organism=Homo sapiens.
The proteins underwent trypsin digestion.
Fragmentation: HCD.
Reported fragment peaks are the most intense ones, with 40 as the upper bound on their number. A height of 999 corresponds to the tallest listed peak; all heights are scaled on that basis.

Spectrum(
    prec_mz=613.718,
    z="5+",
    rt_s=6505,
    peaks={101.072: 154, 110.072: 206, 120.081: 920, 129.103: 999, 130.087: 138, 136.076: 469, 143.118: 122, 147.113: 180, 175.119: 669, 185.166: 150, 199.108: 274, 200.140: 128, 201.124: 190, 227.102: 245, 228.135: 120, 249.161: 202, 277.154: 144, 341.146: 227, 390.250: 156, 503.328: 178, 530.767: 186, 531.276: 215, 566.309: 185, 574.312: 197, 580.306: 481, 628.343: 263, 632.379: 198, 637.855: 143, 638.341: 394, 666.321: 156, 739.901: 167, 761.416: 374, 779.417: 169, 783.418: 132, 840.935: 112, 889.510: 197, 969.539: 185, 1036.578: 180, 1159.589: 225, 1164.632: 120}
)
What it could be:
1. TPKEKEEFAVPENSSVQQFKEEISKR (high, 99%)
Modifications: none
Elemental formula: C134H214N36O46
Monoisotopic mass: 3063.5513 Da
Backbone bonds with an ion: 13 of 25
Protein's organism: Homo sapiens
Observed mass: 3063.554 Da
Interpreted peaks:
m/z 101.07: immonium Q
m/z 120.08: immonium F
m/z 175.12: y1+
m/z 199.11: b2+
m/z 200.14: internal-VQ-CO
m/z 201.12: internal-IS
m/z 227.10: internal-PE
m/z 228.14: internal-VQ
m/z 341.15: internal-PEN
m/z 390.25: y3+
m/z 503.33: y4+
m/z 530.77: b9++
m/z 574.31: y9-NH3++
m/z 580.31: b10++
m/z 632.38: y5+
m/z 637.86: y10-H2O++
m/z 638.34: y10-NH3++
m/z 739.90: y12++
m/z 761.42: y6+
m/z 783.42: y13++
m/z 889.51: y7+
m/z 1036.58: y8+
m/z 1159.59: b10+
m/z 1164.63: y9+